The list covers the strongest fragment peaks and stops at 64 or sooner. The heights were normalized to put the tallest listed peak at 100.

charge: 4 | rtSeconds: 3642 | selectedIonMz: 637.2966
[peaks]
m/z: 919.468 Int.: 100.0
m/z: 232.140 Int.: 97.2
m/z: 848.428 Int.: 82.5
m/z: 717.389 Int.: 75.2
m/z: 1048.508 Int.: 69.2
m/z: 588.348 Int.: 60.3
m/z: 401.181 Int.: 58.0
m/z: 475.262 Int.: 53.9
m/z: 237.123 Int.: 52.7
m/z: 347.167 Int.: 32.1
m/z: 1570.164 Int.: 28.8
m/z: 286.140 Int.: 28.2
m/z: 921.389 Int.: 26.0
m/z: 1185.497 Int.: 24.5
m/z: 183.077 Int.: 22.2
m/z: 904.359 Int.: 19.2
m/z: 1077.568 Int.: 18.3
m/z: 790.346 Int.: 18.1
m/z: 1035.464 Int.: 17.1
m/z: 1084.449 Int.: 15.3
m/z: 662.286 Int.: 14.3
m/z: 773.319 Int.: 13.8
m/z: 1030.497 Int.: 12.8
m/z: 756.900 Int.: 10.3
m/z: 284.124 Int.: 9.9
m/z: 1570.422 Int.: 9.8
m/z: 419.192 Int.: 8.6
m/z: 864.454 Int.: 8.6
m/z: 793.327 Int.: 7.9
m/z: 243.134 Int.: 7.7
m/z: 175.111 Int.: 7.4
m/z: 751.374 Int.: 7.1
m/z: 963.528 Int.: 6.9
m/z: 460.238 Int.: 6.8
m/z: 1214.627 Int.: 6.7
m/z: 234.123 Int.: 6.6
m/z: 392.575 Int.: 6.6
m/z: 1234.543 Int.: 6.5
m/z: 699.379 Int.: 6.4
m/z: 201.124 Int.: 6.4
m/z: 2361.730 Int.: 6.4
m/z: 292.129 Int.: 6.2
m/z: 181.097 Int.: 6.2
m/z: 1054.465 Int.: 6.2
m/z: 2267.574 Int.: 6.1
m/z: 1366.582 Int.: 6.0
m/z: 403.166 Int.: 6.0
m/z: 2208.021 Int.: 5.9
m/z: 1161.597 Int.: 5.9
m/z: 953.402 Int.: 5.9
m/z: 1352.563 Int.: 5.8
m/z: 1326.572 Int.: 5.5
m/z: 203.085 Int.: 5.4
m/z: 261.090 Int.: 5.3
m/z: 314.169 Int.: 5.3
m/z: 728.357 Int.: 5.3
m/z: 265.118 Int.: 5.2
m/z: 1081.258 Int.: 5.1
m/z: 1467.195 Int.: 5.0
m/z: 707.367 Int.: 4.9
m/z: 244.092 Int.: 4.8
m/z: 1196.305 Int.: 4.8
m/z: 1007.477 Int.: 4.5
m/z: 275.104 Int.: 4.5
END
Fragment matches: [(919.47, "y8"), (232.14, "y2"), (848.43, "y7"), (717.39, "y6"), (1048.51, "y9"), (588.35, "y5"), (401.18, "RED internal"), (475.26, "y4"), (237.12, "TY-CO internal"), (347.17, "y3"), (183.08, "b2-H2O"), (1030.50, "y9-H2O"), (284.12, "b3-H2O"), (243.13, "IE internal"), (460.24, "y8++"), (699.38, "y6-H2O"), (292.13, "YQ internal"), (1161.60, "y10"), (203.09, "AM internal"), (261.09, "ME internal"), (314.17, "IEA internal"), (265.12, "TY internal")]
Candidate sequences: {"EATYQNFREDMIEAMELKDGR": "90%"}
Mods: none
Formula: C107H168N30O38S2
Monoisotopic mass: 2545.1577 Da
Share of listed intensity explained: 65%
Backbone bonds with an ion: 9 of 20
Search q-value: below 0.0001
Protein's organism: Schistosoma mansoni
Measured neutral mass: 2545.157 Da

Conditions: The biological material was derived from Schistosoma mansoni. Sample conditions: material: esophageal fragment; time: adult, 45 days after mouse infection. The peptides come from proteins digested with trypsin.